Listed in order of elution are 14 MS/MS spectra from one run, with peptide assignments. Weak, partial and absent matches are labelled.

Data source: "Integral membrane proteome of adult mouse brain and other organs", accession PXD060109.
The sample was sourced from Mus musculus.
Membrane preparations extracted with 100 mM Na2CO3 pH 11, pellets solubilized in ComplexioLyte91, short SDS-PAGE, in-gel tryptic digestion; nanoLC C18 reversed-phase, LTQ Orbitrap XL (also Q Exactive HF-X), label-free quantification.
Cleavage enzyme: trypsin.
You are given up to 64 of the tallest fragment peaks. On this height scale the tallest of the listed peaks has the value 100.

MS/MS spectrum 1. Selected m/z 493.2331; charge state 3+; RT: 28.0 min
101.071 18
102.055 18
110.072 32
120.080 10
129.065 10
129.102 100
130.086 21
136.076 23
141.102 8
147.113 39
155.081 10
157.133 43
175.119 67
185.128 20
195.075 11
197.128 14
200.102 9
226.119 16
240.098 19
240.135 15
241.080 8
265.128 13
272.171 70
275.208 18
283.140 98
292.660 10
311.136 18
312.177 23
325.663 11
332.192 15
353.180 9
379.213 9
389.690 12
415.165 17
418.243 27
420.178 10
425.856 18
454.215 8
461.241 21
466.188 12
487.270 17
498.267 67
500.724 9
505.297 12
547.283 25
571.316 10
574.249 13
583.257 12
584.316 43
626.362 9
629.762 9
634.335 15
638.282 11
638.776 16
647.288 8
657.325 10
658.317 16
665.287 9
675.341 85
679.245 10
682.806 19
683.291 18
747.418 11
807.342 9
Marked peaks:
y2	272.171
y1	175.119
y4	498.267
a2	157.133
b2	185.128
y11++	682.806
Q immonium	101.071
E immonium	102.055
y10-NH3++	638.776
y9-H2O++	574.249
y9++	583.257
y10-H2O++	638.282
y5	626.362
y10++	647.288
y7++	454.215
Top candidate: LAQEEEQKPEPR + an aluminium ion in place of three protons (+23.958 Da) (site open) - 90%
Taxon: Mus musculus

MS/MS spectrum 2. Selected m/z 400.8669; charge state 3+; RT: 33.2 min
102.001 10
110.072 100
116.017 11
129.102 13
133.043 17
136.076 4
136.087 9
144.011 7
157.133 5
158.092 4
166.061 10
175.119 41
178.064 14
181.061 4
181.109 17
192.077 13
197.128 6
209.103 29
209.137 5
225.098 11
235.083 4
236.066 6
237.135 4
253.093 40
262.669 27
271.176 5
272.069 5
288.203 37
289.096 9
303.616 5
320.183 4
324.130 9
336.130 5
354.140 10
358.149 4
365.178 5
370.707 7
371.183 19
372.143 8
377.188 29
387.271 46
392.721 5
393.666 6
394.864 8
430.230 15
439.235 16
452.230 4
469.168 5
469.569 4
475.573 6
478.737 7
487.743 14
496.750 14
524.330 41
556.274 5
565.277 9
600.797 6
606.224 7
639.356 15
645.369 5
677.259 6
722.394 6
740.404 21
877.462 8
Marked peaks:
H immonium	110.072
y3	387.271
y4	524.330
y1	175.119
HD internal	253.093
y2	288.203
y9+++	377.188
b2	209.103
y4++	262.669
y6	740.404
a2	181.109
y7++	439.235
y7-H2O++	430.230
y5	639.356
y8-H2O++	487.743
y8++	496.750
HD-CO internal	225.098
DHT internal	354.140
b3	324.130
y9++	565.277
y7	877.462
p-H2O+++	394.864
y6++	370.707
y6-H2O	722.394
b6	677.259
p++	600.797
y2-NH3	271.176
DHT-H2O internal	336.130
y9-H2O++	556.274
DHTD internal	469.168
y1-NH3	158.092
y5++	320.183
HV internal	237.135
Top candidate: AHDHTDHVIR - 99%
PTMs: none
Monoisotopic mass: 1199.5796 Da
Mass error: -0.6 ppm
Explained intensity: 72%
Bonds covered: 9 of 9
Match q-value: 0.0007
Taxon: Mus musculus
Cleavage: one end was not made by the enzyme
Residues whose order the peaks leave open: none

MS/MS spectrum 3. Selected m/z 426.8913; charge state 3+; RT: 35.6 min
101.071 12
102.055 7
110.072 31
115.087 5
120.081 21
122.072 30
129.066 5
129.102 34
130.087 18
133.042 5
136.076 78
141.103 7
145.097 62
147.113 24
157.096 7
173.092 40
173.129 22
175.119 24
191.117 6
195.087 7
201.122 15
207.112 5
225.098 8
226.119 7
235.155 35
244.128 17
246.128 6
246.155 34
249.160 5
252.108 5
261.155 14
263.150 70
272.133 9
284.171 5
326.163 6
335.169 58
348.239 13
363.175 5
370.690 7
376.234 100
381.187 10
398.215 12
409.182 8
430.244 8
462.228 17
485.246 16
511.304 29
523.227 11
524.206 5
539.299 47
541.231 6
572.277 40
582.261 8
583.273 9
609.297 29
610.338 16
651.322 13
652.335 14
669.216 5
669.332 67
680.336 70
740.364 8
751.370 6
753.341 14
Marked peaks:
y6	669.332
y6++	335.169
b4	539.299
y5	572.277
y1-H2O	129.102
H immonium	110.072
a4	511.304
y1	147.113
F immonium	120.081
y1-NH3	130.087
y2-NH3	244.128
y4	485.246
b5	610.338
y2	261.155
y6-H2O	651.322
y3	398.215
PSSHN internal	523.227
y3-NH3	381.187
PSSH internal	409.182
y7	740.364
y7++	370.690
y6-H2O++	326.163
Top candidate: [Formyl]-HIIFAPSSHNK - 80%

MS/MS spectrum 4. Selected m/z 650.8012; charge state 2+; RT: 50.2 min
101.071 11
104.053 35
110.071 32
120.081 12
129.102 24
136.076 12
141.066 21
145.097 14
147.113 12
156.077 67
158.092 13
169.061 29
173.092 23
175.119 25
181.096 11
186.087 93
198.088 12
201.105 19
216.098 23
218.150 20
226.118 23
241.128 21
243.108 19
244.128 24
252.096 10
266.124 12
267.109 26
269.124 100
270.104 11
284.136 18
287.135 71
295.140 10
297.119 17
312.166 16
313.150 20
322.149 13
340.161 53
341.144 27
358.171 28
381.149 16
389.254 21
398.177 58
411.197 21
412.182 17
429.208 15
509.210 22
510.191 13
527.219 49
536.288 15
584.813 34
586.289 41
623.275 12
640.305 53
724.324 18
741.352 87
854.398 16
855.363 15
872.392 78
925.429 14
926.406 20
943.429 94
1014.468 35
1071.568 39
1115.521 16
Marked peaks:
b3-H2O	269.124
y8	943.429
b2	186.087
y6	741.352
y7	872.392
b3	287.135
y1	156.077
y3	398.177
b4-H2O	340.161
y5	640.305
y4	527.219
y9	1014.468
M immonium	104.053
H immonium	110.071
b2-NH3	169.061
b4	358.171
b4-NH3	341.144
y2-NH3	267.109
TAA internal	244.128
NT internal	216.098
TAA-H2O internal	226.118
TA internal	173.092
y4-H2O	509.210
b5-H2O	411.197
y8-NH3	926.406
NQ internal	243.108
y2	284.136
y6-NH3	724.324
b5-NH3	412.182
y3-NH3	381.149
y10	1115.521
y7-NH3	855.363
b5	429.208
TA-CO internal	145.097
a2	158.092
y4-NH3	510.191
y2-H2O	266.124
NT-H2O internal	198.088
y5-NH3	623.275
Q immonium	101.071
Top candidate: ANTAAMTLENQH - 99%
PTMs: none
Monoisotopic mass: 1299.5877 Da
Mass error: +0.1 ppm
Explained intensity: 75%
Bonds covered: 10 of 11
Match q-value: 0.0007
Taxon: Mus musculus
Cleavage: one end was not made by the enzyme
Residues whose order the peaks leave open: A1-N2

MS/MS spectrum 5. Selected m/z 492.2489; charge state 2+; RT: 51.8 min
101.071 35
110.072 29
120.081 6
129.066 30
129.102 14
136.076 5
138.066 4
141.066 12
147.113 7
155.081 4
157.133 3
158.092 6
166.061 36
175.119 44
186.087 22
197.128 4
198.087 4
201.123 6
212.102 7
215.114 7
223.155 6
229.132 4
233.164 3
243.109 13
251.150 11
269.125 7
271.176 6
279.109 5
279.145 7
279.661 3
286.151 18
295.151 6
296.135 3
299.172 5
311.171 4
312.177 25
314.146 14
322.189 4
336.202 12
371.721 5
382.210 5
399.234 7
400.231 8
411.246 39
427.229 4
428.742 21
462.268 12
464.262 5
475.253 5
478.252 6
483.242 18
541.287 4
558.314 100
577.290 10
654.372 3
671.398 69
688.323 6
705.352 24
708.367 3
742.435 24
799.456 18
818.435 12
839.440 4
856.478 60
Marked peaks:
y1	175.119
b1	166.061
Q immonium	101.071
H immonium	110.072
y6	705.352
p-H2O++	483.242
y7	818.435
y4	462.268
a2	251.150
y5	577.290
b2	279.145
y1-NH3	158.092
y6-NH3	688.323
a1	138.066
Top candidate: [Formyl]-HLQDLSSR - 90%
PTMs: formylation on the N-terminus
Monoisotopic mass: 982.4832 Da
Mass error: +0.0 ppm
Explained intensity: 28%
Bonds covered: 5 of 7
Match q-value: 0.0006
Taxon: Mus musculus
Residues whose order the peaks leave open: L5-S7

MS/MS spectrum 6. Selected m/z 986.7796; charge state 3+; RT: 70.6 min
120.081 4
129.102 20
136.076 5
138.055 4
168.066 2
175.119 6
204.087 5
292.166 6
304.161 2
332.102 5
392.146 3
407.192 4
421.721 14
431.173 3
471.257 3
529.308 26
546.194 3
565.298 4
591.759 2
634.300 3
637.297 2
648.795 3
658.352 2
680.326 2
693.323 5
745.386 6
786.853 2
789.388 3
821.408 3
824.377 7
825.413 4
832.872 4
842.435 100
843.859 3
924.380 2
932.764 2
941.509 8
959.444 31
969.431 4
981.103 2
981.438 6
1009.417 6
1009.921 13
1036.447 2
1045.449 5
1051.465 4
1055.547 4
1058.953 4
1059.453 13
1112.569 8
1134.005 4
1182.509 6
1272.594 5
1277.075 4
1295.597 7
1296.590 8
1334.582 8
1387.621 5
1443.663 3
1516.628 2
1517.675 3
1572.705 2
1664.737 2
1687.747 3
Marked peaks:
b7	842.435
y1-H2O	129.102
b7++	421.721
y18++ 13C	1009.921
b8	941.509
y18++	1009.417
b6	745.386
p-NH3+++ 13C	981.438
Y immonium	136.076
b11	1272.594
C[Carbamidomethyl]GN internal	332.102
b7-NH3	825.413
b17++	969.431
y19++	1058.953
VC[Carbamidomethyl]GN internal	431.173
b13	1443.663
b8++	471.257
y15++	843.859
p-NH3+++	981.103
y14	1572.705
y14++	786.853
Top candidate: LTKTWDPVC[Carbamidomethyl]GNNGLAYM[Oxidation]SPC[Carbamidomethyl]LAGC[Carbamidomethyl]EK - 60%

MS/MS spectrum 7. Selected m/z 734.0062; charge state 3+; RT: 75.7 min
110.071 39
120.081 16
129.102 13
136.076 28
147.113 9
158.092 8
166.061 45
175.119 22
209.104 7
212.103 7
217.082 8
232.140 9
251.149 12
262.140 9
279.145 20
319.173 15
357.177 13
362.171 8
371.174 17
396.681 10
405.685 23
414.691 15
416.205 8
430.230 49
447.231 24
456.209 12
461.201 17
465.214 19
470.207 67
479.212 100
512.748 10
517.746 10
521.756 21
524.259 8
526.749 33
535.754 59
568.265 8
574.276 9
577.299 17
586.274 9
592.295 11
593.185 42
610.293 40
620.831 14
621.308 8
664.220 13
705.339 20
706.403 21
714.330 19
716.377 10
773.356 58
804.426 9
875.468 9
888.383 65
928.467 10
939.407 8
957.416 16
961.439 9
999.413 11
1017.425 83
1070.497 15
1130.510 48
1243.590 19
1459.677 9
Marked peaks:
b8++	479.212
y8	1017.425
b8-H2O++	470.207
y7	888.383
b9++	535.754
y6	773.356
y9	1130.510
b1	166.061
y5	610.293
H immonium	110.071
b9-H2O++	526.749
Y immonium	136.076
y4	447.231
b7-H2O++	405.685
y1	175.119
b2	279.145
b12++	714.330
y10	1243.590
b6++	371.174
b8	957.416
b7++	414.691
y3	319.173
b9	1070.497
a2	251.149
b10++	592.295
y8-H2O	999.413
y12	1459.677
y16++	961.439
y2	232.140
b5-H2O	586.274
b6-H2O++	362.171
SE internal	217.082
b8-H2O	939.407
b3	416.205
y1-NH3	158.092
Top candidate: [Formyl]-HLHSTHSELLEDYYQSGR - 85%
PTMs: formylation on the N-terminus
Monoisotopic mass: 2198.9981 Da
Mass error: -0.6 ppm
Explained intensity: 70%
Bonds covered: 15 of 17
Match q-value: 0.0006
Taxon: Mus musculus
Residues whose order the peaks leave open: S4-H6

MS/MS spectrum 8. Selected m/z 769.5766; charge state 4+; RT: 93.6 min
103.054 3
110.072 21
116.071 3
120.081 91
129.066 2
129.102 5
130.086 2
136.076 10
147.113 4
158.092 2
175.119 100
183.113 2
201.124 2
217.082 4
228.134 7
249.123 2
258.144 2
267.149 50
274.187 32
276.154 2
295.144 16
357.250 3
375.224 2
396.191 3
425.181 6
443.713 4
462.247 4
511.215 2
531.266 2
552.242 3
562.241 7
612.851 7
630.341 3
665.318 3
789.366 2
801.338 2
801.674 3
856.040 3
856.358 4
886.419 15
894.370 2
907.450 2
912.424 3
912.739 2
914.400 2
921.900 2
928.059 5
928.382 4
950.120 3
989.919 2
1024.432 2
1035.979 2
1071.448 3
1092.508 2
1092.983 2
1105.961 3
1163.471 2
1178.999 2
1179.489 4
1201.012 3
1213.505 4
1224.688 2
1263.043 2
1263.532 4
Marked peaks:
y1	175.119
F immonium	120.081
a2	267.149
y2	274.187
H immonium	110.072
b2	295.144
y8	886.419
Y immonium	136.076
y4	562.241
GAV internal	228.134
y3	425.181
TD internal	217.082
PGAVH internal	462.247
y8++	443.713
y21+++ 13C	801.674
b3	396.191
b20-H2O++	1163.471
y19++	1092.983
y16++	914.400
y1-NH3	158.092
FT internal	249.123
b4	511.215
y21+++	801.338
y7	789.366
GA internal	129.066
Top candidate: FFTDYGC[Carbamidomethyl]DIEHGSVC[Carbamidomethyl]TYHPGAVHC[Trioxidation]VR - 40%

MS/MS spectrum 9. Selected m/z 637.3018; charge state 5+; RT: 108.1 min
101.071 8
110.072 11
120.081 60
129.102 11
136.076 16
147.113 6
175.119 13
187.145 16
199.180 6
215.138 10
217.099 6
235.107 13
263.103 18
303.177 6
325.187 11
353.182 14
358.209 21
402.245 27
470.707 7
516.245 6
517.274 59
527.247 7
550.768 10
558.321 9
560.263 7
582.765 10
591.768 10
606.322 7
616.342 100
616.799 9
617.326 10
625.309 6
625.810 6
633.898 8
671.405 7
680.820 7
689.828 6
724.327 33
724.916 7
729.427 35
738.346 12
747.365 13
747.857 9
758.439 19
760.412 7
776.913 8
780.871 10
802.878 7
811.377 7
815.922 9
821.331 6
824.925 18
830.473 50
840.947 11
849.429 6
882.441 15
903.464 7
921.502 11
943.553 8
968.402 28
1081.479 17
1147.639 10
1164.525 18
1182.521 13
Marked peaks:
y12++	724.327
b12++	747.365
y1	175.119
b12-H2O++	738.346
H immonium	110.072
y9++	550.768
y13++	780.871
b10-H2O++	616.799
Q immonium	101.071
b13-NH3++	802.878
b13++	811.377
y5	606.322
y11++	680.820
b9-H2O++	560.263
b10++	625.810
b11++	689.828
Top candidate: EQHQTEIRDLQDQLSEMHDELDSTKR with an M+1 precursor - 90%
PTMs: none
Monoisotopic mass: 3180.4742 Da
Explained intensity: 17%
Bonds covered: 9 of 25
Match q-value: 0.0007
Taxon: Mus musculus
Residues whose order the peaks leave open: E1-L10, E16-M17, H18-L21, D22-K25

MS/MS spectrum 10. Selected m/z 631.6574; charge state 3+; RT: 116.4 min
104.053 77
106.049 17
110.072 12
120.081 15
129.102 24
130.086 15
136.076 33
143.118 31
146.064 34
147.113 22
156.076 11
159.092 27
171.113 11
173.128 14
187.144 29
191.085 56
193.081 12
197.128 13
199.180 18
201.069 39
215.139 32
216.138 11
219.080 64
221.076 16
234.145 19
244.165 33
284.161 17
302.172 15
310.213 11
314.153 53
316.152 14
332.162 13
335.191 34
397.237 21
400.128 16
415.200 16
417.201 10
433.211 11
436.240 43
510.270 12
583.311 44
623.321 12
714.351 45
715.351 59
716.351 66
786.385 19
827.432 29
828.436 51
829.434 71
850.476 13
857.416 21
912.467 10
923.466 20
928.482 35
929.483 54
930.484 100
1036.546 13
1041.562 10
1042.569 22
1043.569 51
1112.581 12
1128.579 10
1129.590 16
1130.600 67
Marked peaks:
M immonium	104.053
Y immonium	136.076
y2	244.165
a2	143.118
y1-H2O	129.102
y1	147.113
y7	857.416
b10	923.466
y6	786.385
F immonium	120.081
y1-NH3	130.086
b11	1036.546
H immonium	110.072
y5	623.321
b2	171.113
Top candidate: GLTLHGATN[Deamidated]GLAYMFTPK - 80%

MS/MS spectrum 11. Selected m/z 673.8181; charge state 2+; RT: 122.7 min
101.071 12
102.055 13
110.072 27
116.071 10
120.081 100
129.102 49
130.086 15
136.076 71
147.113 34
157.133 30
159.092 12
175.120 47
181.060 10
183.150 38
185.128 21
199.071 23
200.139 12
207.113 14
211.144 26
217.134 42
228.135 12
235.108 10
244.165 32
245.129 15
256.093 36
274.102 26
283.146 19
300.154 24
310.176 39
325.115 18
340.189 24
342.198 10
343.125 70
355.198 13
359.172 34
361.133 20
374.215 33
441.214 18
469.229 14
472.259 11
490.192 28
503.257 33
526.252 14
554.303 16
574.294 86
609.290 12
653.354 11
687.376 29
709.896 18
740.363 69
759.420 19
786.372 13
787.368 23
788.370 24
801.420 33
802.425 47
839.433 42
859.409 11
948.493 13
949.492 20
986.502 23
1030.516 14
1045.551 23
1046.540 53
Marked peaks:
F immonium	120.081
Y immonium	136.076
b4-H2O	343.125
y6	740.363
y1-H2O	129.102
y7	839.433
y2	310.176
b3-H2O	256.093
y1	147.113
b5-H2O	490.192
b3	274.102
GEL internal	300.154
b2-H2O	199.071
y8	986.502
b4	361.133
y3	441.214
y4	554.303
y1-NH3	130.086
E immonium	102.055
Top candidate: [Formyl]-STGSFVGELMYK - 90%
PTMs: formylation on the N-terminus
Monoisotopic mass: 1345.6224 Da
Mass error: -0.6 ppm
Explained intensity: 41%
Bonds covered: 8 of 11
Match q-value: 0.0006
Taxon: Mus musculus
Residues whose order the peaks leave open: S1-G3, G7-E8

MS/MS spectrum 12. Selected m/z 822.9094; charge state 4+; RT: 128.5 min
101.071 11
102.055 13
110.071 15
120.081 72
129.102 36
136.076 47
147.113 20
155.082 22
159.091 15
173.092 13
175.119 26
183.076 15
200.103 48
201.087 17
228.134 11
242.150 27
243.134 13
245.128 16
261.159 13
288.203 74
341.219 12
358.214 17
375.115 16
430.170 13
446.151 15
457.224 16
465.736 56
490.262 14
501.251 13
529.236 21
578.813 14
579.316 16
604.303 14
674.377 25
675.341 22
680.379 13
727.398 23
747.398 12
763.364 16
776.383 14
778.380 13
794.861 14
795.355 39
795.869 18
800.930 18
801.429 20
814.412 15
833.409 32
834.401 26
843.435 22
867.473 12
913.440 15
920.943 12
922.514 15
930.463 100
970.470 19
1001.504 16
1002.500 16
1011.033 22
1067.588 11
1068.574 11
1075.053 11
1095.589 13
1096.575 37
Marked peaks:
y9	930.463
y2	288.203
F immonium	120.081
y9++	465.736
b2	200.103
b11	1096.575
y8	833.409
QL internal	242.150
y1	175.119
b14++	727.398
PG internal	155.082
y6	675.341
b8	843.435
b15++ 13C	801.429
b15++	800.930
PFL internal	358.214
EA internal	201.087
y10 13C	1002.500
y10	1001.504
PF internal	245.128
SDGD internal	375.115
y9-NH3++	457.224
b2-NH3	183.076
y9-NH3	913.440
y7	776.383
y5	604.303
y4	490.262
FL internal	261.159
TA internal	173.092
LE internal	243.134
y10++	501.251
E immonium	102.055
Q immonium	101.071
a11	1068.574
Top candidate: AQLSQ[Deamidated]GTRPGVPFLFLEASDGDAPGTANSDLR - 75% / AQ[Deamidated]LSQGTRPGVPFLFLEASDGDAPGTANSDLR - 5%
These differ only in where the modification sits.

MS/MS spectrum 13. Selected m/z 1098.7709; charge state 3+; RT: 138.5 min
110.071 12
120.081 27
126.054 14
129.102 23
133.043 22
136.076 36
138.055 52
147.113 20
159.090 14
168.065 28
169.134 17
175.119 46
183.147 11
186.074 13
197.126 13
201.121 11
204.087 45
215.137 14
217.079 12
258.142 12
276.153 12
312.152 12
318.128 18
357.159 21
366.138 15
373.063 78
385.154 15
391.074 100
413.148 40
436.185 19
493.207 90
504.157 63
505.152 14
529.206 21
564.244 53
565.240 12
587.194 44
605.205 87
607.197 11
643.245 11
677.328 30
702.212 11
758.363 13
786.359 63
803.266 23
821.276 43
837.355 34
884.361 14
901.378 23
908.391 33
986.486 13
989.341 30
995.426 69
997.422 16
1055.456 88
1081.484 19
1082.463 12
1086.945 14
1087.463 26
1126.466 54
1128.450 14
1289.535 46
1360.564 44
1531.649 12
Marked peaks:
b3	391.074
y4	493.207
b5	605.205
b3-H2O	373.063
y9	995.426
b4	504.157
y10	1126.466
y5	564.244
y11	1289.535
b5-H2O	587.194
y12	1360.564
b7	821.276
Y immonium	136.076
y7	837.355
y8	908.391
y6	677.328
b8-H2O	989.341
b7-H2O	803.266
y1-H2O	129.102
C(cam) immonium	133.043
PVC[Carbamidomethyl]GD internal	529.206
PVC[Carbamidomethyl] internal	357.159
y1	147.113
y3	436.185
TDT internal	318.128
PV-CO internal	169.134
LT internal	215.137
W immonium	159.090
PV internal	197.126
y2-H2O	258.142
TD internal	217.079
y2	276.153
PVC[Carbamidomethyl]GDN internal	643.245
Top candidate: C[Pyro-carbamidomethyl]SC[Carbamidomethyl]LTDTWDPVC[Carbamidomethyl]GDNGLAYMSAC[Carbamidomethyl]LAGC[Carbamidomethyl]EK - 75%

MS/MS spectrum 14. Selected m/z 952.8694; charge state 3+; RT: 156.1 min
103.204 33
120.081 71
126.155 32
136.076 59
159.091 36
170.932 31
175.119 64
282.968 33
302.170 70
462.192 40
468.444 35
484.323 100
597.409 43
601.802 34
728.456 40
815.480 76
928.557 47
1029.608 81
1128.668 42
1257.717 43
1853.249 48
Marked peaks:
y4	484.323
y9	1029.608
y7	815.480
F immonium	120.081
TLS internal	302.170
y1	175.119
y8	928.557
y11	1257.717
y5	597.409
y10	1128.668
y6	728.456
b4	462.192
Top candidate: QDFASVLDVNLLGLIEVTLSMLPLVR with an M+1 precursor - 90%
PTMs: none
Monoisotopic mass: 2854.5878 Da
Explained intensity: 68%
Bonds covered: 10 of 25
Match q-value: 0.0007
Taxon: Mus musculus
Residues whose order the peaks leave open: Q1-A4, S5-I15, P23-V25